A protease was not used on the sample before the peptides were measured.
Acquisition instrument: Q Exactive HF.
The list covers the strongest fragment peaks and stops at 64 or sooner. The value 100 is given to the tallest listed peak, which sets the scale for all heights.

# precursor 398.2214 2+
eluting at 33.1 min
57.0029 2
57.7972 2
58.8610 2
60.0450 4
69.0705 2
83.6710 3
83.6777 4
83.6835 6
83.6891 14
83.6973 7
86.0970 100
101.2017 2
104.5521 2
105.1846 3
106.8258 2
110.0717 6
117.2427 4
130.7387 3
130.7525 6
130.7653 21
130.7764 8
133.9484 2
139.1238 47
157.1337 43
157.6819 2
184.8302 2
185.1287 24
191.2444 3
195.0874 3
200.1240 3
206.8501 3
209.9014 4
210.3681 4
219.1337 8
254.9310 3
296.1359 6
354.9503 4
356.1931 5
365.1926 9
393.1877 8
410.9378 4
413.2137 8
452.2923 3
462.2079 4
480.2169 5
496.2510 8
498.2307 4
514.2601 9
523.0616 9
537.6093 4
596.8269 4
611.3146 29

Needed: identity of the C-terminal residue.
Leucine or isoleucine, written L/I.

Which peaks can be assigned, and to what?
Imm-L/I = 86.0970, a2 = 157.1337, y6 = 611.3146, b2 = 185.1287, y5 = 514.2601, y2 = 219.1337, y5-H2O = 496.2510, y4 = 413.2137, internal-PTGH = 393.1877, Imm-H = 110.0717, internal-TGH = 296.1359, internal-PTGHS = 480.2169, y3 = 356.1931, Imm-S = 60.0450, internal-GH = 195.0874

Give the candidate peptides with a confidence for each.
IAPTGHSL
Probability correct: 99%

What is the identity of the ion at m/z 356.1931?
m/z 356.1931 = y3; the last 3 residues (HSL), charge 1+.

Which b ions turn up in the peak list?
b2.